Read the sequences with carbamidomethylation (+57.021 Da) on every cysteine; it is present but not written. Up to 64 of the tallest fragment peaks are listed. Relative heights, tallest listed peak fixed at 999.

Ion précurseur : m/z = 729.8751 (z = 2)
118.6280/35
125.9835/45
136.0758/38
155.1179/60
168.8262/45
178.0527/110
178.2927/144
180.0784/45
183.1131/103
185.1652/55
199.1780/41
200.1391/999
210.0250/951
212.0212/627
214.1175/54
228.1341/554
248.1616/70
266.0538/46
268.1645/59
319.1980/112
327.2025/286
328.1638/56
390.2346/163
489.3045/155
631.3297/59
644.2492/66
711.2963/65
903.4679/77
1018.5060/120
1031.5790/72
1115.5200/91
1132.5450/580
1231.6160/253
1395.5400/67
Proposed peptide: NLVNDDDAIVAATK
Certainty: near certain, 99%
Close rivals: nothing close
Mods: none
Calculated mass: 1457.7362 Da
Error: -0.4 ppm
Bond coverage: 7 of 13
Order taken from the database: N1-L2, D5-I9, T13-K14
Interpreted peaks: a2 = 200.1391; int. VN = 214.1175; b2 = 228.1341; y2 = 248.1616; y3 = 319.1980; b3 = 327.2025; y4 = 390.2346; y5 = 489.3045; y10 = 1018.5060; y11-NH3 = 1115.5200; y11 = 1132.5450; y12 = 1231.6160

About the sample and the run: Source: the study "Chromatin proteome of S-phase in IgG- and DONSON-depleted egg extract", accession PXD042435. Material from Xenopus laevis was analysed. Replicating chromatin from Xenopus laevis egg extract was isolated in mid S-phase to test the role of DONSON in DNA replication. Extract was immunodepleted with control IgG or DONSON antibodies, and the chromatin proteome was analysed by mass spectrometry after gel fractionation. Experimental condition: material: egg extract replicating chromatin; fraction: band 06. The digest was prepared with trypsin. Spectra were acquired on Orbitrap Fusion Lumos.